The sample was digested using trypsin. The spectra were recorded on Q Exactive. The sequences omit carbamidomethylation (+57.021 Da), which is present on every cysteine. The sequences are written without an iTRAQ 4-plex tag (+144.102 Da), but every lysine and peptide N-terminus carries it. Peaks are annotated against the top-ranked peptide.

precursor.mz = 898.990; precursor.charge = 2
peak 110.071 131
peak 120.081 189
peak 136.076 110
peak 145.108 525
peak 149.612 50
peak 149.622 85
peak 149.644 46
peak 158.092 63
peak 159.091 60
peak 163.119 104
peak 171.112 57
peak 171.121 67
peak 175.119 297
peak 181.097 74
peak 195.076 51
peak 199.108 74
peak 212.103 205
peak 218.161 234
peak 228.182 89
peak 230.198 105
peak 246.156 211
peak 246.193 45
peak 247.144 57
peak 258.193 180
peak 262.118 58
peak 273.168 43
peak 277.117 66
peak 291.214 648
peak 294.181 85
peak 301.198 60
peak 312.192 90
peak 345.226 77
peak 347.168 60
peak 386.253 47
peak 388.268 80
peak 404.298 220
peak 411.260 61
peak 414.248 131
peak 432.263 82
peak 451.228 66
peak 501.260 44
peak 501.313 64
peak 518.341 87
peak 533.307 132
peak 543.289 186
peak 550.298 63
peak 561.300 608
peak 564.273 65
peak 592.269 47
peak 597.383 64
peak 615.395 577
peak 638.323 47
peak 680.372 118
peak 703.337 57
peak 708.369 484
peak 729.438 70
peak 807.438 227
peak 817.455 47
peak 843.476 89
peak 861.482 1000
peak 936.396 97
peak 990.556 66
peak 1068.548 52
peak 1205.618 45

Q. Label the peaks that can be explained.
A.
| m/z | ion |
|---|---|
| 291.214 | y1 |
| 404.298 | y2 |
| 518.341 | y3 |
| 615.395 | y4 |
| 729.438 | y5 |
| 843.476 | y6 |
| 990.556 | y7 |
| 258.193 | b1 |
| 345.226 | b2 |
| 432.263 | b3 |
| 561.300 | b4 |
| 708.369 | b5 |
| 807.438 | b6 |
| 1068.548 | b8 |
| 501.313 | y3-NH3 |
| 597.383 | y4-H2O |
| 414.248 | b3-H2O |
| 543.289 | b4-H2O |
| 230.198 | a1 |
| 533.307 | a4 |
| 680.372 | a5 |
| 212.103 | int(NP) |
| 247.144 | int(FV) |
| 262.118 | int(FN) |
| 277.117 | int(EF) |
| 120.081 | immonium F |
| 145.108 | tag ion |

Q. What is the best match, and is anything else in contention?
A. {"LSSEFVFNNPNIK": "99%"}

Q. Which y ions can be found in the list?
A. y1, y2, y3, y4, y5, y6 and y7.

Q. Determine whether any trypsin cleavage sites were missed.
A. The peptide contains none.

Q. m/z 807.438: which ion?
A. That's b6 at m/z 807.438, in other words the first 6 residues (LSSEFV), charge 1+.